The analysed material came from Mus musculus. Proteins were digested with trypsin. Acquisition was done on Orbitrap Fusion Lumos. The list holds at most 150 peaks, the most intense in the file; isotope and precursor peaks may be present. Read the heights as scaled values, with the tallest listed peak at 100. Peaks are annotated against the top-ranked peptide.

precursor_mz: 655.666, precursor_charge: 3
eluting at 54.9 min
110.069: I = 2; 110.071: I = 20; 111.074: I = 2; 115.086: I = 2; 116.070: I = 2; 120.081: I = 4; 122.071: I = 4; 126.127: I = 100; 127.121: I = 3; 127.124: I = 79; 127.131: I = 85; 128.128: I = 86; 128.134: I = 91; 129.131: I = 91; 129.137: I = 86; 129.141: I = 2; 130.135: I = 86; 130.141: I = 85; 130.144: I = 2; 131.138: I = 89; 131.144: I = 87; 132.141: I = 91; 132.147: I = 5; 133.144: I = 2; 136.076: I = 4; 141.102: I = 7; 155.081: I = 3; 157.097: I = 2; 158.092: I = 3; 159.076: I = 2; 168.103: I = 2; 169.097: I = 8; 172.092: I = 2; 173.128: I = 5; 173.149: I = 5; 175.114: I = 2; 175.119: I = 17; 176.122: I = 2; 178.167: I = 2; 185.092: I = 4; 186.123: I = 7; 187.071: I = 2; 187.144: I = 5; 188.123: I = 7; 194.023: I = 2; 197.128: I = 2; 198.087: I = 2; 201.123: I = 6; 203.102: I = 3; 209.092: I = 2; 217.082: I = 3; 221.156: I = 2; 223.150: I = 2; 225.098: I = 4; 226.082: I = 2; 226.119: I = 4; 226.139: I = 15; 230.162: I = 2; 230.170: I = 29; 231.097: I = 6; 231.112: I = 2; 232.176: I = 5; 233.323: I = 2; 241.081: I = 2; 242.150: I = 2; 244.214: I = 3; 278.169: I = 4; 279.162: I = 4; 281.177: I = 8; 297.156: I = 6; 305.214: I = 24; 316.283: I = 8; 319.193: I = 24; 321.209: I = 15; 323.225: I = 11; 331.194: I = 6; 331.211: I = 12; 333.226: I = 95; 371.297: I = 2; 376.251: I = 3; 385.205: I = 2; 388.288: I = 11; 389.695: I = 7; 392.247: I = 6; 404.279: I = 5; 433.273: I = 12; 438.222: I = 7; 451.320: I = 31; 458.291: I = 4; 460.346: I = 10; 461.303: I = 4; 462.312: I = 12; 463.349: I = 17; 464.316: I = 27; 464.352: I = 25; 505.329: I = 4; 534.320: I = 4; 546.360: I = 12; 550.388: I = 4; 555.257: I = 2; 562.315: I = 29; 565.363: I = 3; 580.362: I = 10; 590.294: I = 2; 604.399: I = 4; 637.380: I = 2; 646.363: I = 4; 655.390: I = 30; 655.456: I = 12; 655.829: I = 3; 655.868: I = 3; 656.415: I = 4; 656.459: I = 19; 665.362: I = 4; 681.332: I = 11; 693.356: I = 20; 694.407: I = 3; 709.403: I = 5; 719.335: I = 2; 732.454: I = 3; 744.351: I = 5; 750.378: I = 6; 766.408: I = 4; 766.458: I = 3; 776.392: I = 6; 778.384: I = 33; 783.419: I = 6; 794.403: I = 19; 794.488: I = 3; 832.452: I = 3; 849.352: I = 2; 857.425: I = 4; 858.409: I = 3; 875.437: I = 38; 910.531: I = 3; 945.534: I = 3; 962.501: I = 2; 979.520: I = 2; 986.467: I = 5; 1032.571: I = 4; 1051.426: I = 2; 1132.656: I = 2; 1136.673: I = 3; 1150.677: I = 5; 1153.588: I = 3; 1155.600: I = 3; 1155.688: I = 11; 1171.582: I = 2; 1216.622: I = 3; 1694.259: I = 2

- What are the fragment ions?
  120.081  immonium F
126.127  reporter ion
127.121  reporter ion
127.124  reporter ion
127.131  reporter ion
128.128  reporter ion
128.134  reporter ion
129.131  reporter ion
129.137  reporter ion
129.141  reporter ion
130.135  reporter ion
130.141  reporter ion
130.144  reporter ion
131.138  reporter ion
131.144  reporter ion
132.141  reporter ion
132.147  reporter ion
133.144  reporter ion
158.092  y1-NH3
175.119  y1
176.122  y1+i
297.156  int PAQ
305.214  whole tag
389.695  y7²⁺
433.273  b1
438.222  y8²⁺
534.320  a2
562.315  b2
665.362  a3
681.332  y6
693.356  b3
766.408  a4
776.392  b4-H2O
778.384  y7
794.403  b4
857.425  y8-H2O
858.409  y8-NH3
875.437  y8
962.501  b6
986.467  y9-NH3
1171.582  y11

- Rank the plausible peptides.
    (+304.21)-QEMTPAQPPGSSFQR: 0.99

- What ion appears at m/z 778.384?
  At m/z 778.384 the ion is y7, which denotes the last 7 residues (PGSSFQR), charge 1+.

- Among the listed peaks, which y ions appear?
  y1, y6, y7, y8 and y11.

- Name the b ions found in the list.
  b1, b2, b3, b4 and b6.